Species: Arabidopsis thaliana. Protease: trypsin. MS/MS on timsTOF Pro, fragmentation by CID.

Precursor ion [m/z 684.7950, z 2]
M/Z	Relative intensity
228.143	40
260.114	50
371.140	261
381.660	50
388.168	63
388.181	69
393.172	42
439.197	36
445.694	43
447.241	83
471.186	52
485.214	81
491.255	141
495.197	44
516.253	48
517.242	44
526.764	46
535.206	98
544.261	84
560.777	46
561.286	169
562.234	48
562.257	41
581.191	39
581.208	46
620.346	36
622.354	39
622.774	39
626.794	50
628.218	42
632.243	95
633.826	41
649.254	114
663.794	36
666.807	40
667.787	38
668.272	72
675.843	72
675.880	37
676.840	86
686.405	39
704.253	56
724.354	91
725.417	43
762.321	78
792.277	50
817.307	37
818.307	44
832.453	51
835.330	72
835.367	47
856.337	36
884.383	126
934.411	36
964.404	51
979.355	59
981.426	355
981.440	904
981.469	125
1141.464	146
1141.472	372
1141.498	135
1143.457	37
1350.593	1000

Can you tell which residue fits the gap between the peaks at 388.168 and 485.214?
Gap: 97.046 | Match: proline (P) | Residue mass: 97.053

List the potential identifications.
#1 QVC[Carbamidomethyl]PC[Carbamidomethyl]YNNWK (confidence 99%)

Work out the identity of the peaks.
981.426 -> y7, 371.140 -> b3-NH3, 561.286 -> y4, 1141.464 -> y8, 884.383 -> y6, 535.206 -> int PC[Carbamidomethyl]YN, 724.354 -> y5, 544.261 -> y4-NH3, 447.241 -> y3, 485.214 -> b4, 835.330 -> int PC[Carbamidomethyl]YNNW, 388.168 -> b3, 964.404 -> y7-NH3, 628.218 -> b5-NH3, 581.191 -> int C[Carbamidomethyl]PC[Carbamidomethyl]Y

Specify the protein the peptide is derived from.
Gibberellin-regulated protein 6 (GASA6, Q6NMQ7), residues 83 to 92 (other genes whose proteins hold it: 6).

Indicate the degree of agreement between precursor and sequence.
The calculated m/z is 684.7948, so the error is +0.3 ppm.

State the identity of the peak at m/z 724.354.
At m/z 724.354 the ion is y5, which denotes the last 5 residues (YNNWK), charge 1+.

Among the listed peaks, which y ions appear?
y3, y4, y5, y6, y7 and y8.